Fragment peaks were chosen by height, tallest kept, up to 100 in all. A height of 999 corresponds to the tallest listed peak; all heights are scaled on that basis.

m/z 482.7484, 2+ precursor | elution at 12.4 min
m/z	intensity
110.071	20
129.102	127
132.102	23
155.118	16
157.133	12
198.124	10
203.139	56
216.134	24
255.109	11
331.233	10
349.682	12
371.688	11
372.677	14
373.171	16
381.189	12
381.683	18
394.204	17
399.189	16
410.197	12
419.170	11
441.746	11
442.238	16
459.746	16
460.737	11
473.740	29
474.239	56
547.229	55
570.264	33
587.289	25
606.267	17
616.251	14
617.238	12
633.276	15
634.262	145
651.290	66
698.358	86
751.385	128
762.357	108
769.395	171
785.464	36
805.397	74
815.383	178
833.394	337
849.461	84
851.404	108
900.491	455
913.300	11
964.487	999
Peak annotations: 132.102 (y1), 203.139 (y2), 331.233 (y3), 849.461 (y7), 419.170 (b3), 547.229 (b4), 634.262 (b5), 762.357 (b6), 381.683 (b6++), 833.394 (b7), 785.464 (y7-CH4SO), 255.109 (b2-NH3), 570.264 (b5-CH4SO), 616.251 (b5-H2O), 617.238 (b5-NH3), 698.358 (b6-CH4SO), 372.677 (b6-H2O++), 373.171 (b6-NH3++), 769.395 (b7-CH4SO), 815.383 (b7-H2O), 606.267 (a5), 805.397 (a7), 473.740 (precursor-H2O++), 474.239 (precursor-NH3++), 964.487 (precursor)
Proposed peptides:
1. DRM(+15.99)QSKAL, probability 99%
PTMs: oxidation on M3 | Formula: C38H69N13O14S | Precursor error: +1.5 ppm | Residues whose order the peaks leave open: R2-M3

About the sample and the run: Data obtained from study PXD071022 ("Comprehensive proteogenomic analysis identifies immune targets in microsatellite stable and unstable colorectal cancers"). Sampled organism(s): Homo sapiens. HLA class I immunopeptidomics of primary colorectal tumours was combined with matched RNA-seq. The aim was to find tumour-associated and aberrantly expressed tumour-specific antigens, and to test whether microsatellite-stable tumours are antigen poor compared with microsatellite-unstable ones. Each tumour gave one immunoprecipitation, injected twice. Sample details: material: primary tumor tissue (colon); clinical group: colorectal adenocarcinoma; extract: HLA class I peptides (W6/32 immunoprecipitation). No protease was used to prepare these peptides. Instrument = Orbitrap Ascend.